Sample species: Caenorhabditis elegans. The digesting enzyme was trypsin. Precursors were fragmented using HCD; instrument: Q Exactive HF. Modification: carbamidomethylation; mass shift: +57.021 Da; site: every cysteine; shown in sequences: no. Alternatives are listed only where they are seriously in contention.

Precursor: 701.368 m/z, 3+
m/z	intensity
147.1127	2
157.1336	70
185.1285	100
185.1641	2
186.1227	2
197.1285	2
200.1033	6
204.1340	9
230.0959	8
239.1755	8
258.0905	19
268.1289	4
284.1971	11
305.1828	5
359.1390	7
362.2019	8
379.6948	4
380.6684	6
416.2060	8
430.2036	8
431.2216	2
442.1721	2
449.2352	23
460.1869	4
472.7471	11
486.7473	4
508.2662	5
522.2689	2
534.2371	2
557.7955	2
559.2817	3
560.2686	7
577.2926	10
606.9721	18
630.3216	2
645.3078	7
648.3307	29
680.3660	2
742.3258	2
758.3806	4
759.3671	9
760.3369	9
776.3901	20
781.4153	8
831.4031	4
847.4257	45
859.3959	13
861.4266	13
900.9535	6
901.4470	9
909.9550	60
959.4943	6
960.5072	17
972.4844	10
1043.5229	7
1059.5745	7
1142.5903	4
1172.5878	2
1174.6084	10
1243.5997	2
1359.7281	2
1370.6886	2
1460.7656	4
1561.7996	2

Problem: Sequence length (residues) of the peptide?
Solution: Residues: 21.

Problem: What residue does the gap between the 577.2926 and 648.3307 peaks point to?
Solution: Gap 71.0381: alanine (A), residue mass 71.0371.

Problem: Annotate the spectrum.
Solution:
* 147.1127 = y1+
* 157.1336 = a2+
* 185.1285 = b2+
* 186.1227 = y2-H2O+
* 197.1285 = VP internal
* 200.1033 = AQ internal
* 204.1340 = y2+
* 230.0959 = PC-CO internal
* 258.0905 = PC internal
* 284.1971 = b3+
* 305.1828 = y3+
* 359.1390 = PCT internal
* 362.2019 = y4+
* 379.6948 = y8-H2O++
* 431.2216 = y5-H2O+
* 449.2352 = y5+
* 460.1869 = PCTT internal
* 522.2689 = b10++
* 559.2817 = y6-H2O+
* 560.2686 = y6-NH3+
* 577.2926 = y6+
* 606.9721 = y18+++
* 630.3216 = y7-H2O+
* 648.3307 = y7+
* 680.3660 = y14++
* 758.3806 = y8-H2O+
* 759.3671 = y8-NH3+
* 776.3901 = y8+
* 781.4153 = y16++
* 847.4257 = y9+
* 861.4266 = y17++
* 900.9535 = y18-H2O++
* 901.4470 = y18-NH3++
* 909.9550 = y18++
* 959.4943 = y19++
* 960.5072 = y10+
* 1043.5229 = b10+
* 1059.5745 = y11+
* 1142.5903 = b11+
* 1174.6084 = y12+
* 1359.7281 = y14+
* 1460.7656 = y15+
* 1561.7996 = y16+

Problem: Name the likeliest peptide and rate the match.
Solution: AIVPCTTGKDVIAQAQSGTGK
P(correct): 0.99